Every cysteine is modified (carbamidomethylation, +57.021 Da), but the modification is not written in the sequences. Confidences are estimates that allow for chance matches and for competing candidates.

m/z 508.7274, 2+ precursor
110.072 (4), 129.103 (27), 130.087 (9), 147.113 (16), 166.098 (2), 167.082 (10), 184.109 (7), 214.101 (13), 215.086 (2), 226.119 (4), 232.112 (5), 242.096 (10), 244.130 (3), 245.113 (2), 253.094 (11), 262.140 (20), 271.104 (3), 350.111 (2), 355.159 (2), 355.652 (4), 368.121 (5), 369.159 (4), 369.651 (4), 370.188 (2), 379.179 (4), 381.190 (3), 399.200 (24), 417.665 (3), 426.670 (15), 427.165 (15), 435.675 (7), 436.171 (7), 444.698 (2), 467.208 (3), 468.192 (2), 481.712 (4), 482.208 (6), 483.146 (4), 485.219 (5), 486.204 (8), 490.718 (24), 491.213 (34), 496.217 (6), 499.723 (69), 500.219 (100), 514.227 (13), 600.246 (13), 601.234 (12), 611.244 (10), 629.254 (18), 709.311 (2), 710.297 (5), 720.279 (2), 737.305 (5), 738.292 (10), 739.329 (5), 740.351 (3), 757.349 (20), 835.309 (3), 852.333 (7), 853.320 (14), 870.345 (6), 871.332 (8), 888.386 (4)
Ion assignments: 110.072 -> Imm-H, 129.103 -> y1-H2O, 130.087 -> y1-NH3, 147.113 -> y1, 232.112 -> a2, 242.096 -> b2-H2O, 244.130 -> y2-H2O, 245.113 -> y2-NH3, 253.094 -> internal DH, 262.140 -> y2, 368.121 -> internal DDH, 369.159 -> b6-H2O++, 369.651 -> b6-NH3++, 370.188 -> b3-H2O, 379.179 -> y6++, 381.190 -> y3-H2O, 399.200 -> y3, 426.670 -> b7-H2O++, 427.165 -> b7-NH3++, 435.675 -> b7++, 444.698 -> y7++, 483.146 -> internal DDHD, 485.219 -> b4-H2O, 486.204 -> b4-NH3, 496.217 -> y4-H2O, 499.723 -> parent-H2O++, 500.219 -> parent-NH3++, 514.227 -> y4, 600.246 -> b5-H2O, 601.234 -> b5-NH3, 611.244 -> y5-H2O, 629.254 -> y5, 737.305 -> b6-H2O, 738.292 -> b6-NH3, 757.349 -> y6, 852.333 -> b7-H2O, 853.320 -> b7-NH3, 870.345 -> b7, 888.386 -> y7
Likeliest peptide: QMKDDHDK
Probability correct: 99%
Modified residues: none | Chemical formula: C40H65N13O16S | Monoisotopic mass: 1015.4393 Da | Explained intensity: 76% | Protein match: Proteasome subunit beta type-2 (PSMB2, P49721) | Taxon: Homo sapiens | Observed mass: 1015.440 Da

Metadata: The sample was sourced from Homo sapiens. For these spectra the fragmentation method was HCD.